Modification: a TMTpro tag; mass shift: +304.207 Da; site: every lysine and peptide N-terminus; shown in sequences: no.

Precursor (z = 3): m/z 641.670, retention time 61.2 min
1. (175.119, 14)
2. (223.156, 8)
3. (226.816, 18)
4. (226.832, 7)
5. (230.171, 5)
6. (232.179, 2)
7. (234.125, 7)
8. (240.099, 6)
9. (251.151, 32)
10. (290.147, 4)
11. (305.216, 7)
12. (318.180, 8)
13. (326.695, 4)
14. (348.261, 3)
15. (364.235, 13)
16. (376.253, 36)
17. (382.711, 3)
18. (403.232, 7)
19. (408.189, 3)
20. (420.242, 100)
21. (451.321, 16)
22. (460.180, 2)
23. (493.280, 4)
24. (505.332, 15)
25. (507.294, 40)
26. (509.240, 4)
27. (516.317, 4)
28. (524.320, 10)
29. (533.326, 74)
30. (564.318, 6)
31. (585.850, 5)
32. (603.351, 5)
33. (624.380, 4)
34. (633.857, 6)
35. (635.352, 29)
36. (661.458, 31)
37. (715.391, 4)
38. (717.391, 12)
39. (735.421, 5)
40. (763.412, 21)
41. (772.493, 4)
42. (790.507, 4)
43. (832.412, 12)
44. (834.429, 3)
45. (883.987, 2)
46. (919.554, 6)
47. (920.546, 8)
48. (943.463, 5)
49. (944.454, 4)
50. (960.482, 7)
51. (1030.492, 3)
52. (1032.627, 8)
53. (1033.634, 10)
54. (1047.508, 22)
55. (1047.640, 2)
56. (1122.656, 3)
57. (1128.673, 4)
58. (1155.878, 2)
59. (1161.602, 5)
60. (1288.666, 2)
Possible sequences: {"AMQQLSQDNSIIDR": 0.99}
Modifications: only the fixed ones
Formula: C73[13C]7H136N22[15N]2O28S
Calculated mass: 1921.9852 Da
Share of listed intensity explained: 34%
Cleavages seen: 13 of 13
Precursor neutral mass: 1921.988 Da
Order not shown by the fragments: none
Peak identities:
mz,ion
175.119,y1
290.147,y2
305.216,cleaved tag
348.261,a1
376.253,b1
403.232,y3
507.294,b2
516.317,y4
603.351,y5
635.352,b3
717.391,y6
735.421,a4
763.412,b4
832.412,y7
943.463,y8-NH3
960.482,y8
1030.492,y9-NH3
1047.508,y9
1288.666,y11

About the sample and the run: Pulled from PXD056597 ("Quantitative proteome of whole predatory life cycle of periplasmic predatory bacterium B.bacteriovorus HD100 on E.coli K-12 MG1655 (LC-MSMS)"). Sample origin: Bdellovibrio bacteriovorus HD100. Sample details: strain: HD100 and K-12 MG1655; material: cell pellet; genotype: wild type; medium: Ca/HEPES buffer. The protease here was trypsin. Acquisition instrument: Orbitrap Fusion Lumos.